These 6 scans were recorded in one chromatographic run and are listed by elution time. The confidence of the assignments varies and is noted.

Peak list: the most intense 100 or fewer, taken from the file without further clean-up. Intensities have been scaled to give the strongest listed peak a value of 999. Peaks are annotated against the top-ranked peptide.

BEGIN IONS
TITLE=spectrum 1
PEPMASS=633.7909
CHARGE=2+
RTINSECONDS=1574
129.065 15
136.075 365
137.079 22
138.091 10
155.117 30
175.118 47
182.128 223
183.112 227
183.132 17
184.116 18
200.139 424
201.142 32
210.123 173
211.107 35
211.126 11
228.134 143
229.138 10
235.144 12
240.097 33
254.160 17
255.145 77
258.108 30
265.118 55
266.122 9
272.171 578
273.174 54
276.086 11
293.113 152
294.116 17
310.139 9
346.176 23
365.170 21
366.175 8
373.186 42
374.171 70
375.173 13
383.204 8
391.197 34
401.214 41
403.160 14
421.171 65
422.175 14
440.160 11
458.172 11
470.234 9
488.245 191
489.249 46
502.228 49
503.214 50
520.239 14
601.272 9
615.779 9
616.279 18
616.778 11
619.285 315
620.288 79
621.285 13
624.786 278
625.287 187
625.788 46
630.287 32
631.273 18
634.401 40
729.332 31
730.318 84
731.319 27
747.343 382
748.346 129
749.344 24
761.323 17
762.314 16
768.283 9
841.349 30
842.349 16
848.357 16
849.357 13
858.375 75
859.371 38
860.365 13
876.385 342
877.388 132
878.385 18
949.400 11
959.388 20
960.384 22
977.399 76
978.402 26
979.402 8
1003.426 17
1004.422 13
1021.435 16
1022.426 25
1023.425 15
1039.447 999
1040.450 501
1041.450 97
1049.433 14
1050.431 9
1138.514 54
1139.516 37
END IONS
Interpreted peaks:
y1 +R	175.118
y2 +P	272.171
y3 +E	401.214
y4 +S	488.245
y5 +M	619.285
y6 +Q	747.343
y7 +E	876.385
y8 +Y	1039.447
y9 +V	1138.514
b2 +QV	228.134
b3 +Y	391.197
b4 +E	520.239
y2-H2O	254.160
y2-NH3	255.145
y3-H2O	383.204
y4-H2O	470.234
y5-H2O	601.272
y6-H2O	729.332
y6-NH3	730.318
y6-H2O^2	365.170
y7-H2O	858.375
y8-H2O	1021.435
y8-NH3	1022.426
b2-H2O	210.123
b2-NH3	211.107
b3-H2O	373.186
b4-H2O	502.228
b4-NH3	503.214
b5-H2O	630.287
b5-NH3	631.273
b6-H2O	761.323
b6-NH3	762.314
b7-H2O	848.357
b8-H2O	977.399
a2	200.139
precursor-H2O^2	624.786
EQ-H2O internal	240.097
EQ internal	258.108
YE-CO internal	265.118
YE internal	293.113
YEQ-H2O internal	403.160
YEQ internal	421.171
Imm-Y	136.075
Imm-Y isotope	137.079
a2 isotope	201.142
b2-H2O isotope	211.126
b2 isotope	229.138
YE-CO internal isotope	266.122
y2 isotope	273.174
YE internal isotope	294.116
YEQ internal isotope	422.175
y4 isotope	489.249
y5 isotope	620.288
precursor-H2O^2 isotope	625.287
precursor-H2O^2 2nd isotope	625.788
y6-NH3 isotope	731.319
y6 isotope	748.346
y6 2nd isotope	749.344
b7-H2O isotope	849.357
y7-H2O isotope	859.371
y7 isotope	877.388
y7 2nd isotope	878.385
b8-H2O isotope	978.402
b8-H2O 2nd isotope	979.402
y8-NH3 isotope	1023.425
y8 isotope	1040.450
y8 2nd isotope	1041.450
y9 isotope	1139.516
Ranked matches:
1. QVYEQMSEPR, near certain
Bond coverage: 9 of 9 | Protein: NADH-quinone oxidoreductase subunit B (nuoB, A5FKI9) | Precursor neutral mass: 1265.567 Da

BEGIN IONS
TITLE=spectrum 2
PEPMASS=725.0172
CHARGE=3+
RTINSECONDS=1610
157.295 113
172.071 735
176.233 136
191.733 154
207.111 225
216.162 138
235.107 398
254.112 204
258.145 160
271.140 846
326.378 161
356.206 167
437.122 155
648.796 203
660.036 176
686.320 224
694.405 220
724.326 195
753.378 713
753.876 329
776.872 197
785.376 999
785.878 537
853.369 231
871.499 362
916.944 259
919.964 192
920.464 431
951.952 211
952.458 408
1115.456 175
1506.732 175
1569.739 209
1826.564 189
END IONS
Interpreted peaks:
y7	853.369
y9 +FD	1115.456
y11^2 +KK	686.320
y13 +PT	1569.739
y13^2	785.376
y16^2 +AYV	951.952
b2 +NG	172.071
b3 +V	271.140
y2-H2O	258.145
y13-CH4SO^2	753.378
y13-NH3^2	776.872
y16-CH4SO^2	919.964
b3-NH3	254.112
AY-CO internal	207.111
AY internal	235.107
y13-CH4SO^2 isotope	753.876
y13^2 isotope	785.878
y16^2 isotope	952.458
Ranked matches:
1. NGVAYVPTKKFDEM[Oxidation]TAEEK, very likely
Bond coverage: 6 of 18 | Protein: Aminopeptidase (Fjoh_1152, A5FKT5) | Precursor neutral mass: 2172.030 Da

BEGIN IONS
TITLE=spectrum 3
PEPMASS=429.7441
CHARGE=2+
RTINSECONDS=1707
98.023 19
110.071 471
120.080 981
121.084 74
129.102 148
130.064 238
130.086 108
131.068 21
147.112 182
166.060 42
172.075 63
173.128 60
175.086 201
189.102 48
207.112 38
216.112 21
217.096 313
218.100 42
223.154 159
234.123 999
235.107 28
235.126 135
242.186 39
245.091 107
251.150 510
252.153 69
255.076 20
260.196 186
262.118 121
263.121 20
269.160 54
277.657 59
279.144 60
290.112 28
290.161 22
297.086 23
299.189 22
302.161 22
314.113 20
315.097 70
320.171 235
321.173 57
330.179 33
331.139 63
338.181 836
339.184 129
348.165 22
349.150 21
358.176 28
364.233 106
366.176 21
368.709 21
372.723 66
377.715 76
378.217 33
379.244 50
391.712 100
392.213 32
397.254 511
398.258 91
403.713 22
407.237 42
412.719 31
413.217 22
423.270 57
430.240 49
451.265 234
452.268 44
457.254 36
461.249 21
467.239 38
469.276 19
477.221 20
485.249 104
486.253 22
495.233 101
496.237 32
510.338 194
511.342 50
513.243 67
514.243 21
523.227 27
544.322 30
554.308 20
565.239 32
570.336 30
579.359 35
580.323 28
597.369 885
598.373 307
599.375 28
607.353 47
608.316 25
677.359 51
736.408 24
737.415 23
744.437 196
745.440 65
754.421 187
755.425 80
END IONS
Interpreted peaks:
y1 +K	147.112
y2 +L	260.196
y3 +H	397.254
y4 +I	510.338
y5 +S	597.369
y5^2	299.189
y6 +F	744.437
y6^2	372.723
b2 +NF	262.118
b3 +S	349.150
y1-H2O	129.102
y1-NH3	130.086
y2-H2O	242.186
y3-H2O	379.244
y5-H2O	579.359
b2-NH3	245.091
b3-H2O	331.139
a2	234.123
FS-CO internal	207.112
FS-H2O internal	217.096
IH-CO internal	223.154
FS internal	235.107
IH internal	251.150
SIH-H2O internal	320.171
SIH internal	338.181
IHL internal	364.233
SIHL internal	451.265
FSIH internal	485.249
Imm-H	110.071
Imm-F	120.080
Imm-F isotope	121.084
FS-H2O internal isotope	218.100
a2 isotope	235.126
IH internal isotope	252.153
b2 isotope	263.121
SIH-H2O internal isotope	321.173
SIH internal isotope	339.184
y3 isotope	398.258
SIHL internal isotope	452.268
FSIH internal isotope	486.253
y4 isotope	511.342
y5 isotope	598.373
y5 2nd isotope	599.375
y6 isotope	745.440
Ranked matches:
1. NFSIHLK, near certain
Bond coverage: 6 of 6 | Protein: Glycosyltransferase family 9 (Fjoh_2520, A5FGW3) | Precursor neutral mass: 857.474 Da

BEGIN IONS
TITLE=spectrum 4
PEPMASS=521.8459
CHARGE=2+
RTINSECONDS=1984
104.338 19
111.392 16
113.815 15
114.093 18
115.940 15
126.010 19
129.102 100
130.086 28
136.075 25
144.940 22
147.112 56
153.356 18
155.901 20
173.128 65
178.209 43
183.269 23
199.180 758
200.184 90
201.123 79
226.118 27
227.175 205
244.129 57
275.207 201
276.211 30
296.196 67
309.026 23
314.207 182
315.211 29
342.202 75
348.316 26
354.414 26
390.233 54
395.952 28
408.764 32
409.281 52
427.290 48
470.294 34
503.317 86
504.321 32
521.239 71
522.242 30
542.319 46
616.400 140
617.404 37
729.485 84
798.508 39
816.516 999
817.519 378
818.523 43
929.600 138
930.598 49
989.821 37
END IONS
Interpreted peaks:
y1 +K	147.112
y2 +K	275.207
y3 +D	390.233
y4 +L	503.317
y5 +L	616.400
y6 +I	729.485
y7 +S	816.516
y7^2	408.764
y8 +I	929.600
b2 +II	227.175
b3 +S	314.207
b4 +I	427.290
y1-H2O	129.102
y1-NH3	130.086
y7-H2O	798.508
b3-H2O	296.196
b4-H2O	409.281
a2	199.180
IS-CO internal	173.128
IS internal	201.123
DK internal	244.129
LLD internal	342.202
LLDK internal	470.294
a2 isotope	200.184
y2 isotope	276.211
b3 isotope	315.211
y4 isotope	504.321
y5 isotope	617.404
y7 isotope	817.519
y7 2nd isotope	818.523
y8 isotope	930.598
Ranked matches:
1. IISILLDKK, near certain
Bond coverage: 8 of 8 | Protein: UDP-N-acetylglucosamine 2-epimerase (Fjoh_1039, A5FL47) | Precursor neutral mass: 1041.677 Da

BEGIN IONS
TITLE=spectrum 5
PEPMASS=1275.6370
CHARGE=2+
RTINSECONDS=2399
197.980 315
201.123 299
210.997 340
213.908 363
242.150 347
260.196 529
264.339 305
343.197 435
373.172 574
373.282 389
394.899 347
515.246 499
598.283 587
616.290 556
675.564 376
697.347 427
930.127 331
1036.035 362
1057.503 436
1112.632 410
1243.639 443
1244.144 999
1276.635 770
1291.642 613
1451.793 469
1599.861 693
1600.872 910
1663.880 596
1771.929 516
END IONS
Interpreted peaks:
y2 +IK	260.196
y3 +L	373.282
y12	1291.642
y15 +PFK	1663.880
b3 +AAV	242.150
b4 +T	343.197
b6 +GD	515.246
b7 +T	616.290
y11-CH4SO	1112.632
y17-CH4SO	1771.929
b7-H2O	598.283
b8-H2O	697.347
precursor-CH4SO^2	1243.639
VTGD internal	373.172
precursor-CH4SO^2 isotope	1244.144
Ranked matches:
1. AAVTGDTVGDPFKDTSGPSM[Oxidation]NILIK, very likely
Bond coverage: 8 of 24 | Protein: Putative K(+)-stimulated pyrophosphate-energized sodium pump (hppA, A5FJW6) | Precursor neutral mass: 2549.259 Da

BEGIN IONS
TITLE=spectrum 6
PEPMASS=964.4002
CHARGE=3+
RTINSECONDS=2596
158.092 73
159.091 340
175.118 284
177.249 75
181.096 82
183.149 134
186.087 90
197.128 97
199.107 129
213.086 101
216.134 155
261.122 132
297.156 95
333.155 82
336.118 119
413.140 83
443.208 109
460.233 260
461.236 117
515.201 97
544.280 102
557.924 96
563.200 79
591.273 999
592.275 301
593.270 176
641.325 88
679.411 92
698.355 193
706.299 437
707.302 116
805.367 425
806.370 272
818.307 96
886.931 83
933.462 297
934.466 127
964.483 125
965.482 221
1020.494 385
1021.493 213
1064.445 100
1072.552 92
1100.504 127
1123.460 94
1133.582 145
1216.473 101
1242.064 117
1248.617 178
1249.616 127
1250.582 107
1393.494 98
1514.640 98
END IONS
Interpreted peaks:
y1 +R	175.118
y4 +PGM	460.233
y5 +M	591.273
y6 +D	706.299
y7 +V	805.367
y8 +K	933.462
y9 +S	1020.494
y10 +L	1133.582
b3 +YGD	336.118
b21^2	1216.473
y1-NH3	158.092
y4-NH3	443.208
b7-CH4SO	818.307
SK internal	216.134
Imm-W	159.091
y4 isotope	461.236
y5 isotope	592.275
y6 isotope	707.302
y7 isotope	806.370
y8 isotope	934.466
y9 isotope	1021.493
Ranked matches:
1. YGDDFM[Oxidation]HSMENGGWDLSKVDMPGMR, toss-up
2. YGDDFMHSM[Oxidation]ENGGWDLSKVDMPGMR, toss-up
The fragments leave the site open.
Protein: ATP synthase subunit beta (atpD, A5FLS1) | Precursor neutral mass: 2890.179 Da

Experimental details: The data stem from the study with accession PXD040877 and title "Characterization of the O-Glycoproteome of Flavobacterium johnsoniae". The biological source of the sample is Flavobacterium johnsoniae UW101. Sample details: strain: UW101; extract: SDS-PAGE gel bands, trypsin digest. The digestion used trypsin. The mass spectrometer used for acquisition was Orbitrap Fusion Lumos.